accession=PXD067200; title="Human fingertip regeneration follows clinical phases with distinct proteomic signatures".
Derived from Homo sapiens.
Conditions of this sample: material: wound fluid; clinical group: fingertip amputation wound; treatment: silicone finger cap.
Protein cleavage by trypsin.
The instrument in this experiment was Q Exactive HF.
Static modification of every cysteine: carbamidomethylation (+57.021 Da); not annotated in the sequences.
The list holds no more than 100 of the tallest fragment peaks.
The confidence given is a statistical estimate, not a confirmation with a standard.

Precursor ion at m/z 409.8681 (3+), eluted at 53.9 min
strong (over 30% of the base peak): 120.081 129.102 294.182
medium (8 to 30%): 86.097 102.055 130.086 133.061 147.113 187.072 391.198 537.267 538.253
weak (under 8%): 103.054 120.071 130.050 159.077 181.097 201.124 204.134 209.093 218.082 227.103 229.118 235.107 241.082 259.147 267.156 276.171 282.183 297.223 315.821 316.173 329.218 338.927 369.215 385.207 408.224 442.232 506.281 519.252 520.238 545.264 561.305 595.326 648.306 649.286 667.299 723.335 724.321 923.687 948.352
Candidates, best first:
#1 FKDLGEEN(+0.98)FK (high)
Modified residues: deamidation on N8; Molecular formula: C56H82N12O19; Calculated monoisotopic mass: 1226.5819 Da; Error: +0.4 ppm; Share of listed intensity explained: 74%; Bond coverage: 7 of 9; Protein match: Albumin (ALB, P02768); Location: 35-44; Taxon: Homo sapiens
Assignments:
147.113: y1
294.182: y2
538.253: y4
667.299: y5
724.321: y6
276.171: b2
391.198: b3
561.305: b5
129.102: y1-H2O
130.086: y1-NH3
520.238: y4-H2O
649.286: y5-H2O
259.147: b2-NH3
159.077: int GE-CO
187.072: int GE
201.124: int DL-CO
229.118: int DL
86.097: immonium L/I
102.055: immonium E
120.081: immonium F